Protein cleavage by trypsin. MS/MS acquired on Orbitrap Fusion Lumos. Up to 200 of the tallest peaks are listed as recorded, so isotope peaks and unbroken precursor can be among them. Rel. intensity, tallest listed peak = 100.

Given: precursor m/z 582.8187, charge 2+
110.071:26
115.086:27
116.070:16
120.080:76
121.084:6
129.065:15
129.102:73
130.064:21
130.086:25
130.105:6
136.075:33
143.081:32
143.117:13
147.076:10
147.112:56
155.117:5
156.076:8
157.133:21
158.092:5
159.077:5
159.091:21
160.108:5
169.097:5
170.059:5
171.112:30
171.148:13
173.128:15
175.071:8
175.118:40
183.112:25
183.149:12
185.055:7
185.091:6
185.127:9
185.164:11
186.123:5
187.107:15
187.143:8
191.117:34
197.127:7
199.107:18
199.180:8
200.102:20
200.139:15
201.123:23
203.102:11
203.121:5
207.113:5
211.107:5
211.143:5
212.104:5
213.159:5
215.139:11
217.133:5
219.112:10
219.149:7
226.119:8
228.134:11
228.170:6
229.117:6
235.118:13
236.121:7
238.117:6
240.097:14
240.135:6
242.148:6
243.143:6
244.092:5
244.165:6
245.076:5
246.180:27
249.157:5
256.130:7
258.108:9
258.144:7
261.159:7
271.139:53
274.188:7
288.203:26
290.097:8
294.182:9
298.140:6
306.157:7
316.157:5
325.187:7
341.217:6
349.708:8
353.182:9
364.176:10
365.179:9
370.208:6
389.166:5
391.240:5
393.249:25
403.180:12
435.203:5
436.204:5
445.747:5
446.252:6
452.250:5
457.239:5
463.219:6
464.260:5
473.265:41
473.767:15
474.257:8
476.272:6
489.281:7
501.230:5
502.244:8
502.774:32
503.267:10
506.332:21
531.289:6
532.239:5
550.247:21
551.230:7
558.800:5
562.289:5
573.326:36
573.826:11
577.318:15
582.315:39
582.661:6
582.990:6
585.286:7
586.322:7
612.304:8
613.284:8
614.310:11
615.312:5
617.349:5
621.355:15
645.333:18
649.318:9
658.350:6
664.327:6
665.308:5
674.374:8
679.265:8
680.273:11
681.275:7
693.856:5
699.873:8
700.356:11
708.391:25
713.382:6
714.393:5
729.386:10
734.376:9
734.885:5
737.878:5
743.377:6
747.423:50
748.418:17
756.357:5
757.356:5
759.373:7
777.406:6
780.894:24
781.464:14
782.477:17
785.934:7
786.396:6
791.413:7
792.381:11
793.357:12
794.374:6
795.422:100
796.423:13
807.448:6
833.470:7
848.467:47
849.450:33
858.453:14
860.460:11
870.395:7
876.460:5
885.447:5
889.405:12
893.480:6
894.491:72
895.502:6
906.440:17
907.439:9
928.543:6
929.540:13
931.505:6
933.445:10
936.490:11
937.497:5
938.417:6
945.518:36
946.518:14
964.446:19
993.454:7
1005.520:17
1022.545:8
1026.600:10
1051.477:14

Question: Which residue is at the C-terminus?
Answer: Lysine, symbol K.

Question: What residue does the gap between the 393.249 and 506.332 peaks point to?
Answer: The interval measures 113.083 and matches leucine or isoleucine (L/I), residue mass 113.084.

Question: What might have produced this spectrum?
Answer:
1) AAQVSSDIFVK | very high

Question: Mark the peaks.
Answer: y7 at 795.422, immonium F at 120.080, y1-H2O at 129.102, y8 at 894.491, y1 at 147.112, b3 at 271.139, y9-H2O 2+ at 502.774, b2 at 143.081, y2 at 246.180, a2 at 115.086, y1-NH3 at 130.086, y3 at 393.249, y6 at 708.391, y4 at 506.332, y9-NH3 at 1005.520, y5 at 621.355, y7 isotope at 796.423, internal SSDI at 403.180, y9-NH3 2+ at 503.267, b4-NH3 at 353.182, y9 at 1022.545, internal SSD at 290.097, y7-H2O at 777.406, y8 isotope at 895.502, immonium F isotope at 121.084, y1-H2O isotope at 130.105, a3 at 243.143, b4 at 370.208, internal SDIF at 463.219, y2-H2O at 228.170, internal VSSD at 389.166, b5 at 457.239
Likely co-fragmented peptide: LSDGFNGADLR (2+, m/z 582.79): y1 at 175.118, b2 at 201.123, y2 at 288.203, y5 at 531.289, y6 at 645.333, y9 at 964.446, y10 at 1051.477